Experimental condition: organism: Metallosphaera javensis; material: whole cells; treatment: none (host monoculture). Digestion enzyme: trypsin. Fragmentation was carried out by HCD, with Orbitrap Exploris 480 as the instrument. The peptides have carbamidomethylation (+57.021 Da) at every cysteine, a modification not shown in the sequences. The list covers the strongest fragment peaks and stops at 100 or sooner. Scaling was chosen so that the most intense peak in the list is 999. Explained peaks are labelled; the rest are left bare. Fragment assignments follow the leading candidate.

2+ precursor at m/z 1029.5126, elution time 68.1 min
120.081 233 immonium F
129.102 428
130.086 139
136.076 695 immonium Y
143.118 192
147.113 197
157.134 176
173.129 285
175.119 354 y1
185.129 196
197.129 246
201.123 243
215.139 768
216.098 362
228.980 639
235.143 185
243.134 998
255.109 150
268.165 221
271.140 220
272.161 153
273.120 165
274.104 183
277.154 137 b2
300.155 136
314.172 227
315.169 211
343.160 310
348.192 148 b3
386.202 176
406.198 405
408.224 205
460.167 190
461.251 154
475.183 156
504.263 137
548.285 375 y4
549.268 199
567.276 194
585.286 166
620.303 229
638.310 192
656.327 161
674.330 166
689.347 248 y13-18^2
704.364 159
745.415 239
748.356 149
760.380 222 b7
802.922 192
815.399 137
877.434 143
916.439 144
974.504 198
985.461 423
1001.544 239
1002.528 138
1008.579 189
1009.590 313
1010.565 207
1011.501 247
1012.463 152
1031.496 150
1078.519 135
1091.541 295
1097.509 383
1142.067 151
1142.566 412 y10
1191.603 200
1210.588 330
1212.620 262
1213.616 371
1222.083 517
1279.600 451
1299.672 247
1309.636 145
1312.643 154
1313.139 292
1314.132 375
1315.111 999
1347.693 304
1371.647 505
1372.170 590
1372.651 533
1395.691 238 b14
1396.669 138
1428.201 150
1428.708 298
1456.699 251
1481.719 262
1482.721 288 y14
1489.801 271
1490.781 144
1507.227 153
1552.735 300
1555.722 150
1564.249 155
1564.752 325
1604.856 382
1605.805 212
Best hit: IYAIDSPGVIPPDGDPFER - 90%
Formula: C94H140N22O30
Calculated monoisotopic mass: 2057.0106 Da
Precursor mass error: +0.0 ppm
Cleavages seen: 8 of 18
Measured neutral mass: 2057.011 Da
Order taken from the database: I1-Y2, I4-D5, S6-P7, G8-V9, I10-G14, P16-E18